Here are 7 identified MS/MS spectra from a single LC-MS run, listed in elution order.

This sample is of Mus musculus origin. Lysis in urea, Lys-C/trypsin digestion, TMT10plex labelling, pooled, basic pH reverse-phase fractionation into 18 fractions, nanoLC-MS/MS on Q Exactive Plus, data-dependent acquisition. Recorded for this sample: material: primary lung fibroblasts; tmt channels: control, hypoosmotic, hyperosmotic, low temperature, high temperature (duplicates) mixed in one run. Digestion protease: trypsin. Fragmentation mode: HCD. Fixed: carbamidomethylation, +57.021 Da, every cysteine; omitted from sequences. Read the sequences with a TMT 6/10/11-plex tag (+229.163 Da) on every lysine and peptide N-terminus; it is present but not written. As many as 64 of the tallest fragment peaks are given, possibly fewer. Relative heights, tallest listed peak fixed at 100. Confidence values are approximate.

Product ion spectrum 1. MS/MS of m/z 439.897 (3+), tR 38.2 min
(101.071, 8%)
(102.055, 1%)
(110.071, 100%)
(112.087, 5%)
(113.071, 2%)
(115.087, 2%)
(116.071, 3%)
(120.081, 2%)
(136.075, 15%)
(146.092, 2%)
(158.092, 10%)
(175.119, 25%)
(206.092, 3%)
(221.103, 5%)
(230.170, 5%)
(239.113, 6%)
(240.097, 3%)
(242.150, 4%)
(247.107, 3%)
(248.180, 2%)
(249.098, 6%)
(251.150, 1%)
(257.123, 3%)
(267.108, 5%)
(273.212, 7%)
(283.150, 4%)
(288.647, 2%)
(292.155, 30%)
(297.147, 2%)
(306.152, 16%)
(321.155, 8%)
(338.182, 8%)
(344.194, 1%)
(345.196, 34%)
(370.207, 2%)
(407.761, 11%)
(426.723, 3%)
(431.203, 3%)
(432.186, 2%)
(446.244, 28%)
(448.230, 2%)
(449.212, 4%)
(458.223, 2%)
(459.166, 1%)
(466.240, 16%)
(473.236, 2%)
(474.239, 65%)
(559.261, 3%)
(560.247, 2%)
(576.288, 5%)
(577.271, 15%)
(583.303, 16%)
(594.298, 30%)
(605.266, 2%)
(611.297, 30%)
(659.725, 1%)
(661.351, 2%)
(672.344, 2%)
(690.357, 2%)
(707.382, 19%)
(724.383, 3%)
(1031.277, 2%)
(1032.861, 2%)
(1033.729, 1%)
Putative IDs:
- DEHLQQYR (firm)
Elemental formula: C54[13C]4H89N16[15N]O18 | Taxon: Mus musculus
Fragment matches: H immonium (110.071) | b2 (474.239) | b1 (345.196) | y4 (594.298) | b3 (611.297) | a2 (446.244) | y1 (175.119) | y5 (707.382) | y3 (466.240) | a3 (583.303) | b3²⁺ (306.152) | y4-NH3 (577.271) | Y immonium (136.075) | y1-NH3 (158.092) | y2 (338.182) | y2-NH3 (321.155) | Q immonium (101.071) | int. EH-H2O (249.098) | int. EH-CO (239.113) | y4-H2O (576.288) | whole tag (230.170) | R-NH3 immonium (112.087) | int. EH (267.108) | y3-NH3 (449.212) | int. LQ (242.150) | int. QQ (257.123) | b5²⁺ (426.723) | b4 (724.383) | y3-H2O (448.230) | int. LQQ (370.207) | y5-NH3 (690.357) | b3-H2O²⁺ (297.147) | int. HL (251.150) | E immonium (102.055)

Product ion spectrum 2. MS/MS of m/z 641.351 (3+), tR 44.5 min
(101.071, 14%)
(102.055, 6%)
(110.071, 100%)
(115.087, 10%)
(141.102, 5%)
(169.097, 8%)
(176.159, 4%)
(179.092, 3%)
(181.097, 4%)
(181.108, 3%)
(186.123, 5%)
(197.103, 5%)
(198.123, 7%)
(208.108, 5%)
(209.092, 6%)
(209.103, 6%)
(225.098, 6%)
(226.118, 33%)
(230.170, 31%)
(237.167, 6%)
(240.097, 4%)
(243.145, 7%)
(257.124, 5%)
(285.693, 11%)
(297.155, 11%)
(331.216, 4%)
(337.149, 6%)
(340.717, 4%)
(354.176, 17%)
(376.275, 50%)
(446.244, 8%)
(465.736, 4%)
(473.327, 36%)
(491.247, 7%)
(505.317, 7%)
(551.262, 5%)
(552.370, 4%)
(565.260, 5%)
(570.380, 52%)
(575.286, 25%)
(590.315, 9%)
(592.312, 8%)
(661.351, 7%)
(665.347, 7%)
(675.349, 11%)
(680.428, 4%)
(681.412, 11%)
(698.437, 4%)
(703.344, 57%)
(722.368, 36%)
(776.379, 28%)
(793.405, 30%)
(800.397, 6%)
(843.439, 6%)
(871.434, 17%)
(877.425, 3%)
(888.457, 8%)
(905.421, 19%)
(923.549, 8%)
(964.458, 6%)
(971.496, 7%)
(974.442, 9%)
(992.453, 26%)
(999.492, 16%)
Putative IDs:
- SEEQPAQPQQPPK (firm)
Elemental formula: C78[13C]8H138N20[15N]2O27 | Taxon: Mus musculus
Fragment matches: b4 (703.344) | y3 (570.380) | y1 (376.275) | y2 (473.327) | whole tag (230.170) | b3 (575.286) | int. QPQ (354.176) | b6 (871.434) | b7 (999.492) | Q immonium (101.071) | int. QPA (297.155) | a4 (675.349) | y3²⁺ (285.693) | y4-NH3 (681.412) | y6 (923.549) | b2 (446.244) | a7 (971.496) | b5 (800.397) | a6 (843.439) | y2²⁺ (237.167) | E immonium (102.055) | y4-H2O (680.428) | y3-H2O (552.370) | y4 (698.437)

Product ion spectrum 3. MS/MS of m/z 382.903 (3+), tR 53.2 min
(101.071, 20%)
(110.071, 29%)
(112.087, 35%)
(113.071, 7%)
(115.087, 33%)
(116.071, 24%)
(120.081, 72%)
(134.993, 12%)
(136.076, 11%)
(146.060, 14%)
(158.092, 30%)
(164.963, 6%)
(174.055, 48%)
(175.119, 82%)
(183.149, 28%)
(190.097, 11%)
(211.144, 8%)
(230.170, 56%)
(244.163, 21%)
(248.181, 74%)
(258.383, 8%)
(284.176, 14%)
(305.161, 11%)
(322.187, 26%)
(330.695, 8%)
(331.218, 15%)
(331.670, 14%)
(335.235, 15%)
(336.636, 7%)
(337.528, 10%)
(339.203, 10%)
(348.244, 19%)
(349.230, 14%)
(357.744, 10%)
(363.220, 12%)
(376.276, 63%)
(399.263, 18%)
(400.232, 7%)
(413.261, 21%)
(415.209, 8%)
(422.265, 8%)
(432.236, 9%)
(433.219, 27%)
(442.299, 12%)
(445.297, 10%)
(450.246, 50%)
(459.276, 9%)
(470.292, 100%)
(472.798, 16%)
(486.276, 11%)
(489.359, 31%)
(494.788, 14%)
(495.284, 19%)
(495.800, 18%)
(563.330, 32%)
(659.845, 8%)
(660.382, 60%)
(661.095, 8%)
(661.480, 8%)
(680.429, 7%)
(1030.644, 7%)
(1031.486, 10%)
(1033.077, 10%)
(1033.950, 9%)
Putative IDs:
- TRPLQFR (firm)
Elemental formula: C49[13C]4H88N15[15N]O12
Fragment matches: b2-NH3 (470.292) | y1 (175.119) | F immonium (120.081) | y5 (660.382) | whole tag (230.170) | y3 (450.246) | R-NH3 immonium (112.087) | y4 (563.330) | y1-NH3 (158.092) | int. PL-CO (183.149) | y3-NH3 (433.219) | y2 (322.187) | b2²⁺ (244.163) | b5²⁺ (413.261) | Q immonium (101.071) | b1 (331.218) | b4²⁺ (349.230) | b3-NH3²⁺ (284.176) | y2-NH3 (305.161) | int. PLQ (339.203) | y3-H2O (432.236) | y5²⁺ (330.695) | int. PL (211.144) | y6-NH3²⁺ (400.232) | b4-NH3 (680.429)

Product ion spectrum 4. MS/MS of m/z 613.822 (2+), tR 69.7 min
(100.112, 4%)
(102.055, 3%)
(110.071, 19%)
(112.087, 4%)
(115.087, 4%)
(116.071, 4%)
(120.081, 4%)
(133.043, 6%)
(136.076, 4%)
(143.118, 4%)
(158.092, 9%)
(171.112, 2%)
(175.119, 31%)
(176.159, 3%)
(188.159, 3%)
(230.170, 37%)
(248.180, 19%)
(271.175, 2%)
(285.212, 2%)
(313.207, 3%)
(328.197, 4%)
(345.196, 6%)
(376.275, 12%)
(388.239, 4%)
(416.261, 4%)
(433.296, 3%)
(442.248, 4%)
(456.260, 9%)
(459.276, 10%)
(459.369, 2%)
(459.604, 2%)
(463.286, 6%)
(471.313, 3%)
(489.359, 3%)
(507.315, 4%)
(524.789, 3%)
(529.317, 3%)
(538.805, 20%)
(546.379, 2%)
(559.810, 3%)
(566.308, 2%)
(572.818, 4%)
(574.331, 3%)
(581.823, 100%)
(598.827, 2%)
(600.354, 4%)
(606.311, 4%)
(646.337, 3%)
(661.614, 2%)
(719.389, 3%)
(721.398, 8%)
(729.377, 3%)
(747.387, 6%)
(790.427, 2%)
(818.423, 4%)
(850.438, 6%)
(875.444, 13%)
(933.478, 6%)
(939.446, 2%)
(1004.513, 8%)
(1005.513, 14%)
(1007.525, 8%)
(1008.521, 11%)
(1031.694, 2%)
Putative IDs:
- M(+15.99)EFGTAGLR (good)
Elemental formula: C50[13C]4H88N13[15N]O16S | Taxon: Mus musculus
Fragment matches: prec-CH4SO²⁺ (581.823) | whole tag (230.170) | y1 (175.119) | b7-CH4SO (875.444) | y1-NH3 (158.092) | y7 (721.398) | b5-CH4SO (747.387) | y8 (850.438) | b6-CH4SO (818.423) | F immonium (120.081) | R-NH3 immonium (112.087) | b2-CH4SO (442.248) | y3-NH3 (328.197) | y4 (416.261) | E immonium (102.055) | y6 (574.331) | b4-CH4SO (646.337) | y2-NH3 (271.175) | b7 (939.446)

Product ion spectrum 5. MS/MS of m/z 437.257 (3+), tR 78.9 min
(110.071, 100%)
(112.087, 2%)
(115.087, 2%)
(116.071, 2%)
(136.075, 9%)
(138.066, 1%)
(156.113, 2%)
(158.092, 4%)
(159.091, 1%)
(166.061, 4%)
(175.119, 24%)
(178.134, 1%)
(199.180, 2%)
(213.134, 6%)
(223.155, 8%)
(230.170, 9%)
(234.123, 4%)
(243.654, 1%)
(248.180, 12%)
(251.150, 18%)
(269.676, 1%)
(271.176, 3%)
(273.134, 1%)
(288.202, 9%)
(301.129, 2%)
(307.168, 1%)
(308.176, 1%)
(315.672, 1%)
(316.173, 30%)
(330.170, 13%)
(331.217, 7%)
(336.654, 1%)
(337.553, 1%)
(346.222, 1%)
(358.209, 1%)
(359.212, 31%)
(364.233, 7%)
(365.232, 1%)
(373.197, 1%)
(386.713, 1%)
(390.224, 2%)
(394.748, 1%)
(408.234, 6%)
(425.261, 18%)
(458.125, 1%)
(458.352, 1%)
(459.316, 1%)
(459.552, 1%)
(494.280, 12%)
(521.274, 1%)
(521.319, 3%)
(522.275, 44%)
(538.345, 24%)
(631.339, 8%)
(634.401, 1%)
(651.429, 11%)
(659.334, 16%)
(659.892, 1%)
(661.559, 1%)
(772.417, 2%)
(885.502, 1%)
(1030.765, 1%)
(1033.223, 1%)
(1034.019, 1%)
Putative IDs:
- EYHLLHLR (firm)
Elemental formula: C58[13C]4H97N16[15N]O14 | Taxon: Mus musculus
Fragment matches: H immonium (110.071) | b2 (522.275) | b1 (359.212) | y1 (175.119) | y4 (538.345) | int. HL (251.150) | y3 (425.261) | b3 (659.334) | b3²⁺ (330.170) | a2 (494.280) | y5 (651.429) | Y immonium (136.075) | whole tag (230.170) | y2 (288.202) | int. HL-CO (223.155) | a3 (631.339) | int. HLL (364.233) | a1 (331.217) | y3²⁺ (213.134) | y3-NH3 (408.234) | y1-NH3 (158.092) | y2-NH3 (271.176) | y4-NH3 (521.319) | R-NH3 immonium (112.087) | int. YH (301.129) | b4 (772.417) | b4²⁺ (386.713) | int. YH-CO (273.134) | y4²⁺ (269.676) | y5-NH3 (634.401) | y6²⁺ (394.748) | b5 (885.502)

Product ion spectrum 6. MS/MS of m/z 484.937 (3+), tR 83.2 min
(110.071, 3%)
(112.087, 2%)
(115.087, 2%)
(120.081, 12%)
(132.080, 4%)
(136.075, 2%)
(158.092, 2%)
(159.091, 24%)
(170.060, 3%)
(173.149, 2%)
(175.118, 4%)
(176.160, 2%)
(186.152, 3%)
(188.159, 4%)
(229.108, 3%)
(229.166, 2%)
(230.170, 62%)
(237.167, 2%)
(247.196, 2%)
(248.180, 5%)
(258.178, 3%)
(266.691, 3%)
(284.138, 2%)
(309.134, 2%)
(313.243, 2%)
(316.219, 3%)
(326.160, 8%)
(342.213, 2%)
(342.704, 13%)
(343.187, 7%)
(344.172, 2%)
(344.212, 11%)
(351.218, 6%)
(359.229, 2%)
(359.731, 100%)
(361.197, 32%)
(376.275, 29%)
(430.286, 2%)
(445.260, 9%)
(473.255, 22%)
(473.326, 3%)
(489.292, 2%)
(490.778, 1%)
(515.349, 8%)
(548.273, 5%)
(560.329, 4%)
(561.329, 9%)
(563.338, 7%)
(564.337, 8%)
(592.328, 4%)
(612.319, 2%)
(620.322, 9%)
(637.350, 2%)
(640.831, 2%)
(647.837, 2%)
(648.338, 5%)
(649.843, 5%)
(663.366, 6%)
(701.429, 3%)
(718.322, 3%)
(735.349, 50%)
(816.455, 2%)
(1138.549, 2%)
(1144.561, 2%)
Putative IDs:
- NEFDWRK (firm)
Elemental formula: C61[13C]8H103N15[15N]2O17 | Taxon: Mus musculus
Fragment matches: y3²⁺ (359.731) | whole tag (230.170) | b4 (735.349) | y1 (376.275) | W immonium (159.091) | b2 (473.255) | F immonium (120.081) | b1 (344.212) | b3 (620.322) | a2 (445.260) | y2-NH3 (515.349) | int. WR (343.187) | y3-NH3²⁺ (351.218) | a3 (592.328) | a1 (316.219) | y2-NH3²⁺ (258.178) | y2²⁺ (266.691) | y3-NH3 (701.429) | b4-NH3 (718.322) | y4-NH3 (816.455) | R-NH3 immonium (112.087) | y5²⁺ (490.778)

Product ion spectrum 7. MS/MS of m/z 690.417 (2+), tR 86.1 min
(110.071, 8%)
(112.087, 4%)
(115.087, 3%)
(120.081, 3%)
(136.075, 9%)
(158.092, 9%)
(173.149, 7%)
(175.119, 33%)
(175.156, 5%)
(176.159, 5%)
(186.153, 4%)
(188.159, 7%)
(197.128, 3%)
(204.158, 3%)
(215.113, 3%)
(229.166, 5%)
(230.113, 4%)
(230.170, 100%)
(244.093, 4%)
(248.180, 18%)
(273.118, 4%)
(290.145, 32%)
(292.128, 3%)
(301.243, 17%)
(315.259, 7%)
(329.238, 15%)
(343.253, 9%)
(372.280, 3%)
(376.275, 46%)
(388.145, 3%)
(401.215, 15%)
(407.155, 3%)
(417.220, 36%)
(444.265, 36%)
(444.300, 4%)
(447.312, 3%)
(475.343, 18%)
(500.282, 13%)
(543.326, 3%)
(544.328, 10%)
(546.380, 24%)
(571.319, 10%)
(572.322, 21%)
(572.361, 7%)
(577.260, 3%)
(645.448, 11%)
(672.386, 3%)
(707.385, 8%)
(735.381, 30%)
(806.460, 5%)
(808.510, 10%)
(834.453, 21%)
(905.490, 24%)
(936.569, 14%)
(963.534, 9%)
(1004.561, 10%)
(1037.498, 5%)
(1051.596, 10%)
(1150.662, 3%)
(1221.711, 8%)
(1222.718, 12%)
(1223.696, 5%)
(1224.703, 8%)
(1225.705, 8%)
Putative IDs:
- VDGAYVAVK (firm)
Elemental formula: C58[13C]8H108N12[15N]2O17 | Taxon: Mus musculus
Fragment matches: whole tag (230.170) | y1 (376.275) | b2 (444.265) | b5 (735.381) | y3 (546.380) | b7 (905.490) | b6 (834.453) | b4 (572.322) | y2 (475.343) | a1 (301.243) | b1 (329.238) | y7 (936.569) | y4 (645.448) | y5 (808.510) | y8 (1051.596) | b8 (1004.561) | a4 (544.328) | Y immonium (136.075) | a6 (806.460) | int. DGA (244.093) | int. DGAY (407.155) | int. GAY (292.128)